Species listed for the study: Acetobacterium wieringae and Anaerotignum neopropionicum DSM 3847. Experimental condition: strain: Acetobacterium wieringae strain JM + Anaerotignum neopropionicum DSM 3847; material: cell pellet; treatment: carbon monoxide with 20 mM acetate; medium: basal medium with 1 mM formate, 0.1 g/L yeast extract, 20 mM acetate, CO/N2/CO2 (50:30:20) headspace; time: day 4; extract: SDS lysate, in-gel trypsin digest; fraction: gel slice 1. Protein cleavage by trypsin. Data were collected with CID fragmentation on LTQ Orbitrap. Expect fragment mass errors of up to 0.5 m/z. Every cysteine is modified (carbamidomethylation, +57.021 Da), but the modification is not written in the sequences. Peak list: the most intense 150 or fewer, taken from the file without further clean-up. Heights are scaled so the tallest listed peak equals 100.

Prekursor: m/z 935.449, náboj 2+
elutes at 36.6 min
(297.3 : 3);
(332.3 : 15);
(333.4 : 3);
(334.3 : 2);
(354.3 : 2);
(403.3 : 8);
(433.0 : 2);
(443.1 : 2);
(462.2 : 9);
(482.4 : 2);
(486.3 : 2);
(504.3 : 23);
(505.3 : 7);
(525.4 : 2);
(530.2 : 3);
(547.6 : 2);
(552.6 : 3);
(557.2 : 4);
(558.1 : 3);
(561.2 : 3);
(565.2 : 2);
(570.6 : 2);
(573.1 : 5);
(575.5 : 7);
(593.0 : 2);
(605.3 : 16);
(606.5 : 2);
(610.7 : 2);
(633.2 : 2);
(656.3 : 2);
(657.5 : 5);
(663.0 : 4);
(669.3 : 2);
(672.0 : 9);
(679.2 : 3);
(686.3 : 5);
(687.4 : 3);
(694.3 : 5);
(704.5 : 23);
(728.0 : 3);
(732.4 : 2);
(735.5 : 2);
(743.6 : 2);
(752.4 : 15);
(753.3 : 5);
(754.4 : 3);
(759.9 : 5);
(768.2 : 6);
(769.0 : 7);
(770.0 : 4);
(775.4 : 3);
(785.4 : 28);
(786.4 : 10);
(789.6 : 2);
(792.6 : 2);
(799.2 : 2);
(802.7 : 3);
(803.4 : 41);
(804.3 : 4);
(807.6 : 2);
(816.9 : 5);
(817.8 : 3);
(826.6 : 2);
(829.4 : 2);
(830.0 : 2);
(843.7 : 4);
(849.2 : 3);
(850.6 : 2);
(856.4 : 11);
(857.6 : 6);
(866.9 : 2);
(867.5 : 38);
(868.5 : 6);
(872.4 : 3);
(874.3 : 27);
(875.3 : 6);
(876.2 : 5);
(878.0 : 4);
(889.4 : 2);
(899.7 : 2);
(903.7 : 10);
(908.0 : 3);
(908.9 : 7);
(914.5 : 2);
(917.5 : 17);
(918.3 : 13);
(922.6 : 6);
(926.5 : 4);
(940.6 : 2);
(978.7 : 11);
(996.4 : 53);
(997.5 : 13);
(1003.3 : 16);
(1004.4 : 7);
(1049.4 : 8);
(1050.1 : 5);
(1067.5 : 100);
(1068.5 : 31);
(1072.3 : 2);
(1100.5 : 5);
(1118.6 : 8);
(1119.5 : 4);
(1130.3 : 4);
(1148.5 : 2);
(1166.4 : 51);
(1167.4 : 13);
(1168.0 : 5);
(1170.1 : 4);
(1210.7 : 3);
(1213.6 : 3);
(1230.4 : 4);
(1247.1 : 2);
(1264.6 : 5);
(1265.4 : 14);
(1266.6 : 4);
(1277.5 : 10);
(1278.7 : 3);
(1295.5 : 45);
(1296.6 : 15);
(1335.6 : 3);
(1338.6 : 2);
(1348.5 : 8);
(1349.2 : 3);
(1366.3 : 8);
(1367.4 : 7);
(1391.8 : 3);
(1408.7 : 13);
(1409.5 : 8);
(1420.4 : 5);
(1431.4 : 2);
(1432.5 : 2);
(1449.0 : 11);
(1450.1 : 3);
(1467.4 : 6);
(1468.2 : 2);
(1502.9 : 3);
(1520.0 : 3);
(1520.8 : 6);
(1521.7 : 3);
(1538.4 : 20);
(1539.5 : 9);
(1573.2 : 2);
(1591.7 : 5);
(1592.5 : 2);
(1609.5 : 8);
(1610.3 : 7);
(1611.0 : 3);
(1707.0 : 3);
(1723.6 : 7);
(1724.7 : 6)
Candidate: FADQLEVAEDFTTAANK (0.99)
Calculated monoisotopic mass: 1868.8792 Da | Bond coverage: 12 of 16 | From protein: Glutamine synthetase (glnA_1, A0A136WDX0) | Residues: 476-492 | Organism: Anaerotignum neopropionicum | Neutral mass: 1868.883 Da | Residues the ladder does not order: F1-Q4, A15-N16
Identified fragments: y3 332.3; y4 403.3; b4 462.2; y5-H2O 486.3; y5 504.3; y5 isotope 505.3; b5-H2O 557.2; y6 605.3; y6 isotope 606.5; b6-H2O 686.3; b6 704.5; y7 752.4; y7 isotope 753.3; a7 775.4; b7-H2O 785.4; b7 803.4; b7 isotope 804.3; b8-H2O 856.4; b8-H2O isotope 857.6; y8 867.5; y8 isotope 868.5; b8 874.3; b8 isotope 875.3; y9 996.4; y9 isotope 997.5; b9 1003.3; b9 isotope 1004.4; y10-H2O 1049.4; y10 1067.5; y10 isotope 1068.5; b10-H2O 1100.5; b10 1118.6; b10 isotope 1119.5; y11-H2O 1148.5; y11 1166.4; y11 isotope 1167.4; b11 1265.4; b11 isotope 1266.6; y12-H2O 1277.5; y12 1295.5; y12 isotope 1296.6; b12-H2O 1348.5; y13 1408.7; y13 isotope 1409.5; b14-H2O 1520.8; b15-H2O 1591.7; b16 1723.6; b16 isotope 1724.7